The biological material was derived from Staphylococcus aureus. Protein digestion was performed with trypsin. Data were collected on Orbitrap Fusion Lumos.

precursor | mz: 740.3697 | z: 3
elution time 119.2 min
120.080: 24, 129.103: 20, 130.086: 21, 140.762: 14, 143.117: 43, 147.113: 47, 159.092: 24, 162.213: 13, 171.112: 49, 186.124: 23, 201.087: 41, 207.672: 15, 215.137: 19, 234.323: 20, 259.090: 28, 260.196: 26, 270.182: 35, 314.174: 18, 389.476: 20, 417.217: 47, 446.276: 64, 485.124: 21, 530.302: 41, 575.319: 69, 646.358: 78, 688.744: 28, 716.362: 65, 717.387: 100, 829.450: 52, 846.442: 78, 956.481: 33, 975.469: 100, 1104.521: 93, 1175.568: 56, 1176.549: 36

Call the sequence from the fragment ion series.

In neutral form, the 3+ precursor at m/z 740.3697 has a mass of 2218.087 Da.

Reading the y ions from the C-terminus, with water plus a proton (19.018) as the start:
y1 147.113: +128.095 = K
y2 260.196: +113.083 = L/I
y3 446.276: +186.080 = W
y4 575.319: +129.043 = E
y5 646.358: +71.039 = A
y6 717.387: +71.029 = A
y7 846.442: +129.055 = E
y8 975.469: +129.027 = E
y9 1104.521: +129.052 = E
y10 1175.568: +71.047 = A
Subtracting the last y ion from MH+: 1043.53 = residues left unassigned

b ladder, starting at 1.007 for a proton, read from the N-terminus:
b2 171.112: +170.105 = maybe A + V, or G + L/I; order not shown
b3 270.182: +99.070 = V
b4 417.217: +147.035 = M(+15.99)
b5 530.302: +113.085 = L/I
b 716.362: +186.060 = maybe W, or A + D, or E + G; order not shown
b 829.450: +113.088 = L/I

The complement of y 1175.568 lies 215.08 from b 829.450: maybe N + T, or Q + S; order not shown

These singly charged ions give only part of the sequence: [gap 170.105]VM[Oxidation]L[gap 186.060]L[gap 215.08]AEEEAAEWLK. Mass does not tell L from I, so L stands for either.

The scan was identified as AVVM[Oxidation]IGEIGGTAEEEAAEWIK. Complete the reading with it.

170.105: AV, 170.106 by calculation
186.060: GE, 186.064 by calculation
215.08: GGT, 215.091 by calculation
Calculated mass 2218.083 Da; observed 2218.087 Da.

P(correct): 99%
Annotation:
mz,ion
129.103,y1-H2O
130.086,y1-NH3
143.117,a2
147.113,y1
159.092,imm(W)
171.112,b2
201.087,internal-AE
259.090,internal-EE
260.196,y2
270.182,b3
417.217,b4
446.276,y3
530.302,b5
575.319,y4
646.358,y5
716.362,b7
717.387,y6
829.450,b8
846.442,y7
975.469,y8
1104.521,y9
1175.568,y10